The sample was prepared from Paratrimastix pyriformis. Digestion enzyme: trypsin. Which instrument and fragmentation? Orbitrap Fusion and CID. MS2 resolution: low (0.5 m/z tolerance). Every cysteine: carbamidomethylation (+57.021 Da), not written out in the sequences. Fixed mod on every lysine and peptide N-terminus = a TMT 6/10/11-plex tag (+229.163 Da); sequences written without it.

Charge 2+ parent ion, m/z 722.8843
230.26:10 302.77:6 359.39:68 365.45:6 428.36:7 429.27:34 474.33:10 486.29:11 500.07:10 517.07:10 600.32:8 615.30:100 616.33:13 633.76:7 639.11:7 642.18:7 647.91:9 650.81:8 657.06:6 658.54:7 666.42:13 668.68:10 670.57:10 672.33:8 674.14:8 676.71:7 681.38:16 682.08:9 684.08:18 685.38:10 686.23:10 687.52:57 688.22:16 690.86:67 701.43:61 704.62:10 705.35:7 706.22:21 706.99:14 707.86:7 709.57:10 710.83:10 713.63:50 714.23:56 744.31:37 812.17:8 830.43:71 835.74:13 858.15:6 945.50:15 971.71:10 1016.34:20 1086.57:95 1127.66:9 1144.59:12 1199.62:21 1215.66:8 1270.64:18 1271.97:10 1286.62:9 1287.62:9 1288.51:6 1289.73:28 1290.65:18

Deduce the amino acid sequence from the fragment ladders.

Neutral precursor mass: 1443.754 Da, from m/z 722.8843 at charge 2+.

y ladder (C-terminus first), start = water + proton (19.018):
y ion 359.39: +340.37 = a gap, not read here
y ion 474.33: +114.94 = D
y ion 701.43: +227.10 = a mass that would fit A + R, or L/I + N, or Q + V
y ion 830.43: +129.00 = E
y ion 945.50: +115.07 = D
y ion 1144.59: +199.09 = a mass that would fit A + Q
Gap between the last y ion and the whole peptide (MH+): 300.17 = A with the terminal +229.16

Stepping through the b ions from the N-terminus, beginning from a proton (1.007):
b2 429.27: +428.26 = a mass that would fit A + Q, after taking off the terminal +229.16
b ion 615.30: +186.03 = a mass that would fit W, or A + D, or E + G, or S + V
b ion 744.31: +129.01 = E
b ion 1086.57: +342.26 = a mass that would fit R + W
b ion 1199.62: +113.05 = L/I
b ion 1270.64: +71.02 = A
Taking water and the last b ion from MH+ leaves 156.11 = R

Joining the ladders at b 429.27 and y 1144.59: 128.09 = Q
Joining the ladders at b 429.27 and y 945.50: 71.00 = A

Result: AQADE(227.10 Da)DLAR, incomplete where a mass is shown. L stands for leucine or isoleucine, which have the same mass.

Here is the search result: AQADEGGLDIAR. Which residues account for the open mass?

227.10: GGL, 227.127 by calculation
The whole peptide comes to 1443.752 Da, against 1443.754 measured.

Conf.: 0.99
Annotation: b(4)+ 615.30; b(9)+ 1086.57; y(8)+ 830.43; y(3)+ 359.39; y(7)+ 701.43; prec-H2O++ 714.23; b(5)+ 744.31; b(2)+ 429.27; b(10)+ 1199.62; b(11)+ 1270.64; y(9)+ 945.50; b(4)+ iso1 616.33; y(11)+ 1144.59; y(4)+ 474.33